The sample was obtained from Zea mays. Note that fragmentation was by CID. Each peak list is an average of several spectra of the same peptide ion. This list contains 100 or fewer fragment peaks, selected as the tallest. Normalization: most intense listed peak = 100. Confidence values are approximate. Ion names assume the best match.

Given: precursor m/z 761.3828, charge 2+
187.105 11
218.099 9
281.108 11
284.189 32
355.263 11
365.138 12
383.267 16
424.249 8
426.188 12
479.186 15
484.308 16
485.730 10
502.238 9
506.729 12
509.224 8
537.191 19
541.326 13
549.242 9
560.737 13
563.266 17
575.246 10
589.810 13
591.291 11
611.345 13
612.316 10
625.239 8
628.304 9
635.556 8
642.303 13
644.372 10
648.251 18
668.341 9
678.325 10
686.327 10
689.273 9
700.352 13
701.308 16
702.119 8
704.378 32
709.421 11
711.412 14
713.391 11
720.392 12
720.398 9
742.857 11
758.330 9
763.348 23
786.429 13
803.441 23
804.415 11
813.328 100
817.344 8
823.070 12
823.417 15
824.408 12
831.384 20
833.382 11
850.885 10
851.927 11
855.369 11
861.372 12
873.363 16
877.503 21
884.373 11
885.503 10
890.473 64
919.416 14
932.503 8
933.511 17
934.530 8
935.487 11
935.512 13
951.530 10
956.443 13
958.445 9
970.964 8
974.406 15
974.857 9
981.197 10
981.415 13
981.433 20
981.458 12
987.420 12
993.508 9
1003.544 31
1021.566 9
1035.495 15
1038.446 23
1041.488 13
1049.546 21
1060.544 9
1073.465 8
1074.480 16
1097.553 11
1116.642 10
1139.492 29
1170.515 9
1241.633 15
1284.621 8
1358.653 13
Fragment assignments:
ion	m/z
y2	281.108
y8	813.328
y9	884.373
y10	981.433
y11	1038.446
y12	1139.492
b3	284.189
b4	383.267
b5	484.308
b6	541.326
b8	709.421
b10	877.503
b11	934.530
b12	1021.566
b14	1241.633
b12-H2O	1003.544
b13-H2O	1060.544
a4	355.263
internal GSGY	365.138
Possible identities: {"GIIVTGPAPAGSGYDF": "confident"}
Monoisotopic mass: 1520.7511 Da; Intensity explained: 28%